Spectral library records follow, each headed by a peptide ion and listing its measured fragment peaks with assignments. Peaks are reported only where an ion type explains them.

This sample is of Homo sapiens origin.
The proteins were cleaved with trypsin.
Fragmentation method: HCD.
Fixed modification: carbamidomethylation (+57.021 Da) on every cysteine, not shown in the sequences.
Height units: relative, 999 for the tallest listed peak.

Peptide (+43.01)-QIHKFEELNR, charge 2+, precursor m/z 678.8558
<peaks>
- 110.072;999 = Imm-H
- 807.399;706 = y6
- 935.494;603 = y7
- 175.119;418 = y1
- 172.072;367 = b1
- 536.781;248 = y8++
- 266.161;225 = int. HK
- 1072.555;216 = y8
- 660.333;144 = y5
- 531.288;126 = y4
- 670.337;104 = parent-NH3++
- 251.149;94 = int. IH
- 402.245;81 = y3
- 144.077;78 = a1
- 112.087;71 = Imm-R-NH3
- 101.071;70 = Imm-Q
- 120.081;69 = Imm-F
- 405.185;60 = b3-NH3
- 158.092;57 = y1-NH3
- 277.118;55 = int. FE
- 223.155;54 = int. IH-CO
- 422.213;52 = b3
- 918.465;46 = y7-NH3
- 102.056;40 = Imm-E
- 272.134;39 = y2-NH3
- 285.157;37 = b2
- 468.253;32 = y7++
- 394.219;32 = a3
</peaks>
Probability: 99%